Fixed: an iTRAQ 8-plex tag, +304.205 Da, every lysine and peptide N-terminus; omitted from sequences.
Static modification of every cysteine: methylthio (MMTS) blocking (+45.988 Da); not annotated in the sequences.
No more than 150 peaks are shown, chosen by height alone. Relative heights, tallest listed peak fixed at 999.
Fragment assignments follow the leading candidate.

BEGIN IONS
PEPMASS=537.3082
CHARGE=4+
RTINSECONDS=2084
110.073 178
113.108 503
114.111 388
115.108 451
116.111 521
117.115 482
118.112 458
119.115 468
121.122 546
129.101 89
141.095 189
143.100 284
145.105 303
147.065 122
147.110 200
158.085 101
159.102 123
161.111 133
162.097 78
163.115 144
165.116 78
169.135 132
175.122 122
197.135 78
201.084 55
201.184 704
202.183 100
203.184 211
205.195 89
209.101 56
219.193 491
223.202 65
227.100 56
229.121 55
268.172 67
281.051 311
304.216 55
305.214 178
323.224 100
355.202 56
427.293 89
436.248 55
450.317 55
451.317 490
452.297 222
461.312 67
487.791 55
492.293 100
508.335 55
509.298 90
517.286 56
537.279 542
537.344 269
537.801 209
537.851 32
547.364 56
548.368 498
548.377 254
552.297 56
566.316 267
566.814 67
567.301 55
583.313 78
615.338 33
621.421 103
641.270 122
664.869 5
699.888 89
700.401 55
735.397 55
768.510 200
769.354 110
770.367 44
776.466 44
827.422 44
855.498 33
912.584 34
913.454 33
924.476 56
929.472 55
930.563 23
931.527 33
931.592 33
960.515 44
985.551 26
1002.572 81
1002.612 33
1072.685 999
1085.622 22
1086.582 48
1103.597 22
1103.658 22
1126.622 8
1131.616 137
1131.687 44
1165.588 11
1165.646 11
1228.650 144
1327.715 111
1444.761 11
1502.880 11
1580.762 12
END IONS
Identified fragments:
- y1, 451.32
- y2, 548.37
- b1, 436.25
- b5, 931.53
- b6, 1002.57
- b7, 1131.62
- b7++, 566.32
- b8, 1228.65
- b9, 1327.72
- b10++, 699.89
- b11++, 735.40
- y8-H2O, 1126.62
- b6-NH3, 985.55
- reporter, 113.11
- reporter, 114.11
- reporter, 115.11
- reporter, 116.11
- reporter, 117.12
- reporter, 118.11
- reporter, 119.12
- reporter, 121.12
- b7++ isotope, 566.81
Top candidate: MLREPAEPVAAEPK
Confidence: confident, 99%
Modified residues: only the fixed ones | Elemental formula: C81[13C]14H160N24[15N]2O27S | Precursor error: -1.9 ppm | Share of listed intensity explained: 38% | Backbone bonds with an ion: 10 of 13 | From protein: PDZ and LIM domain protein 4 (PDLIM4, P50479) | Residues: 193-206 | Organism: Homo sapiens | Measured neutral mass: 2145.204 Da

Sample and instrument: Source organism: Homo sapiens. Sample conditions: strain: Calu-3; material: cells. The proteins underwent trypsin digestion. Note that the instrument was TripleTOF 5600.